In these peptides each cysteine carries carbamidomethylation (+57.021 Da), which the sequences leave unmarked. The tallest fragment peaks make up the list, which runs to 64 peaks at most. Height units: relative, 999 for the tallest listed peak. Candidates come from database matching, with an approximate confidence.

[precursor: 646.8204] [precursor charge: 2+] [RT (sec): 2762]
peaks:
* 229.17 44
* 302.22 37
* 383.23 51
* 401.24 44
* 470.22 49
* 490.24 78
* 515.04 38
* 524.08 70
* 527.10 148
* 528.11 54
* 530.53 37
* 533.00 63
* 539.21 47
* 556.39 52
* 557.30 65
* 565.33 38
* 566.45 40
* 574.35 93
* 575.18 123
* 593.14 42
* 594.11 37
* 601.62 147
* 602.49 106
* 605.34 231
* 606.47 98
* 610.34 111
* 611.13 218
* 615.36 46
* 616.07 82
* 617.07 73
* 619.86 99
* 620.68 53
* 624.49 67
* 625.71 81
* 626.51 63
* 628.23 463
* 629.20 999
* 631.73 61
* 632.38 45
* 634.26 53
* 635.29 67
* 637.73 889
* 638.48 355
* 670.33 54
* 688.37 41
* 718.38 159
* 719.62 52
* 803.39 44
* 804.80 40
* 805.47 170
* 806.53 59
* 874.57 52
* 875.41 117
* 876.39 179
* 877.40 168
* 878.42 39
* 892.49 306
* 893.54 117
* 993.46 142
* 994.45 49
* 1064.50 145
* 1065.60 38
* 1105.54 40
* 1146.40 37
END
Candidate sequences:
1) IDATSSLDSNAAK (prob. 0.99)
Mods: none; Molecular formula: C52H89N15O23; Bond coverage: 8 of 12; Source protein: Pre-rRNA-processing protein IPI3 (IPI3, P53877); Residues: 504-516; Residues the ladder does not order: I1-D2, S9-A12
Interpreted peaks: 490.24 y5 | 605.34 y6 | 718.38 y7 | 805.47 y8 | 892.49 y9 | 993.46 y10 | 1064.50 y11 | 229.17 b2 | 401.24 b4 | 575.18 b6 | 688.37 b7 | 803.39 b8 | 1146.40 b12 | 875.41 y9-NH3 | 383.23 b4-H2O | 470.22 b5-H2O | 557.30 b6-H2O | 670.33 b7-H2O | 637.73 precursor-H2O 2+ | 606.47 y6 M+1 | 806.53 y8 M+1 | 893.54 y9 M+1 | 994.45 y10 M+1 | 1065.60 y11 M+1

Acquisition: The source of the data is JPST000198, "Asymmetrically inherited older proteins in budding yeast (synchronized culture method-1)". The sample analysed here came from Saccharomyces cerevisiae. The study looks for older proteins that are asymmetrically kept by budding yeast mother cells during division. Cells were synchronized in G1 with alpha-factor mating pheromone, then grown through one cycle while newly made proteins were labelled with a stable isotope amino acid. Mother and daughter cells were then separated and analysed in three datasets, each split into fractions. Conditions of this sample: material: daughter cells; treatment: alpha-factor synchronization; time: one cell cycle after G1 release; fraction: fraction 2. Digestion protease: trypsin. MS used: LTQ Orbitrap. Fragments were measured at unit resolution, so match them within 0.5 m/z.